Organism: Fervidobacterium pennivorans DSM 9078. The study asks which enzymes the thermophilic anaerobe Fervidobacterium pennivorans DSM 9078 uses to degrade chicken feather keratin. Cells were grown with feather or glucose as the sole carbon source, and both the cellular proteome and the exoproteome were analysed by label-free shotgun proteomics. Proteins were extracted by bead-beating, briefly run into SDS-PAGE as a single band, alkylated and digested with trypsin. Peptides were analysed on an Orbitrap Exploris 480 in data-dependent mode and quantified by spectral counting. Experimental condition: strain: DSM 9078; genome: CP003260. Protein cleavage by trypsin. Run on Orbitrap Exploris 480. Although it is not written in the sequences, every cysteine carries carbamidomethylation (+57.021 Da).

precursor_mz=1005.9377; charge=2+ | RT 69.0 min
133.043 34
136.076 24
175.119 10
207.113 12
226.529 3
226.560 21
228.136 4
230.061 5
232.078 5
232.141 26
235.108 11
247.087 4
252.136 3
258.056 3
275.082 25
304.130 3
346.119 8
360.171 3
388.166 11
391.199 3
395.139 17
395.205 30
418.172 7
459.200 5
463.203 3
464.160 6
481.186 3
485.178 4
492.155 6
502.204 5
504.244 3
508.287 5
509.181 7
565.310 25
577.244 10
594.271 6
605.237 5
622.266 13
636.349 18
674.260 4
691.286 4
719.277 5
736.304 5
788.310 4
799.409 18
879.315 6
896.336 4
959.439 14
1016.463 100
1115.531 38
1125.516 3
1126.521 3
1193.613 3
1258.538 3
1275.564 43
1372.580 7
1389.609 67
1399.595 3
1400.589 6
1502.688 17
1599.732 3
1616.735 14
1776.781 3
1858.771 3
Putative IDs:
- YACNLNCVGCYAGLYGR (confident, 99%)
PTMs: only the fixed ones | Molecular formula: C85H127N25O26S3 | Theoretical neutral mass: 2009.8546 Da | Matched intensity: 84% | Bonds covered: 15 of 16 | From protein: Fe-S oxidoreductase (Ferpe_0414, H9UAL1) | Residues: 118-134 | Observed mass: 2009.861 Da | Cleavage: one end was not made by the enzyme
Labelled peaks: 175.12 y1, 232.14 y2, 395.21 y3, 508.29 y4, 565.31 y5, 636.35 y6, 799.41 y7, 959.44 y8, 1016.46 y9, 1115.53 y10, 1275.56 y11, 1389.61 y12, 1502.69 y13, 1616.74 y14, 235.11 b2, 395.14 b3, 509.18 b4, 622.27 b5, 736.30 b6, 896.34 b7, 1258.54 y11-17, 1372.58 y12-17, 492.16 b4-17, 605.24 b5-17, 719.28 b6-17, 879.32 b7-17, 207.11 a2, 481.19 a4, 594.27 a5, 228.14 int. NL, 247.09 int. CN-28, 275.08 int. CN, 346.12 int. ACN, 388.17 int. CNL, 391.20 int. GLYG, 459.20 int. ACNL, 133.04 imm. C(cam), 136.08 imm. Y